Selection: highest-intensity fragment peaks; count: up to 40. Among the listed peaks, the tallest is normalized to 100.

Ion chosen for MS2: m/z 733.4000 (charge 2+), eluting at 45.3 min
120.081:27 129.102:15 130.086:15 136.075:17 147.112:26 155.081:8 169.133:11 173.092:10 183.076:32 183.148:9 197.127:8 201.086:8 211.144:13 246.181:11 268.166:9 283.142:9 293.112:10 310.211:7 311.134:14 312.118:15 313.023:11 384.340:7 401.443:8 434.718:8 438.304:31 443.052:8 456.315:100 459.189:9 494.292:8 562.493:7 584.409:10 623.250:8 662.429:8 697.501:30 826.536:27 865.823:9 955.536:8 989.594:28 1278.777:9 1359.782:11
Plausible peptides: {"EAQ[+0.9840]FYEIKPLVK": "highly likely, 85%", "EAQFYEIKPLVK with an M+1 precursor": "less likely, 10%"}
Calculated monoisotopic mass: 1464.7864 Da | Precursor mass error: -0.7 ppm | Explained intensity: 68% | From protein: BTB/POZ domain-containing protein KCTD14 (KCTD14, Q9BQ13) | Position in protein: 109-120 | Protein's organism: Homo sapiens
Fragment annotation (best match):
456.315	y4
183.076	b2-18
438.304	y4-18
989.594	y8
826.536	y7
120.081	immonium F
147.112	y1
136.075	immonium Y
129.102	y1-18
130.086	y1-17
312.118	b3-18
211.144	internal-PL
246.181	y2
584.409	y5
173.092	a2
293.112	internal-YE
459.189	b4-18
183.148	internal-PL-28
201.086	b2
310.211	internal-PLV

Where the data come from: The sample was sourced from Homo sapiens. Enzymatic digestion was performed using trypsin. These are HCD spectra.